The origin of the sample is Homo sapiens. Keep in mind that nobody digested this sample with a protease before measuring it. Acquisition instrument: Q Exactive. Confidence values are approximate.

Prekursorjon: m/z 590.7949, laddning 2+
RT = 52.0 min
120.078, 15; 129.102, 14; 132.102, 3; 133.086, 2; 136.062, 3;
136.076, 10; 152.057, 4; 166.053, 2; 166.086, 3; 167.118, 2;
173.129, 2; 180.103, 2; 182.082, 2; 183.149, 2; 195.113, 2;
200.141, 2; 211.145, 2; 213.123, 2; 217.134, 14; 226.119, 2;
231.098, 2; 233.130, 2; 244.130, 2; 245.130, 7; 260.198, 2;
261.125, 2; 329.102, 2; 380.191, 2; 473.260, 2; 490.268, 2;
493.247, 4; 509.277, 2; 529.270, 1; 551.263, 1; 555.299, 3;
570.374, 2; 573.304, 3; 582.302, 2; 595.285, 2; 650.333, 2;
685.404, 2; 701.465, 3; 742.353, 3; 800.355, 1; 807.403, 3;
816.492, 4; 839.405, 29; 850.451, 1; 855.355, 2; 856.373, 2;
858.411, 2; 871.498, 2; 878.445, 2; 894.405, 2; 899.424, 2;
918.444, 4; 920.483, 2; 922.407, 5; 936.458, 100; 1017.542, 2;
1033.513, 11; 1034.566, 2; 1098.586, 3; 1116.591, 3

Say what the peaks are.
182.082 y1 +Y; 595.285 y5; 742.353 y6 +F; 839.405 y7 +P; 936.458 y8 +P; 1033.513 y9 +P; 245.130 b2 +FP; 918.444 y8-H2O; 217.134 a2; 167.118 int(PP-CO); 195.113 int(PP); 136.076 Imm-Y

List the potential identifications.
FPPPFGREAY (almost certain)

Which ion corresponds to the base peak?
Assignment for m/z 936.458: y8, i.e. the last 8 residues (PPFGREAY), charge 1+.

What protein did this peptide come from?
ATP-citrate synthase (ACLY, P53396), residues 238 to 247.

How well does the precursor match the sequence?
Theoretical m/z = 590.7929, thus error = +3.3 ppm.

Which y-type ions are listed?
y1, y5, y6, y7, y8 and y9.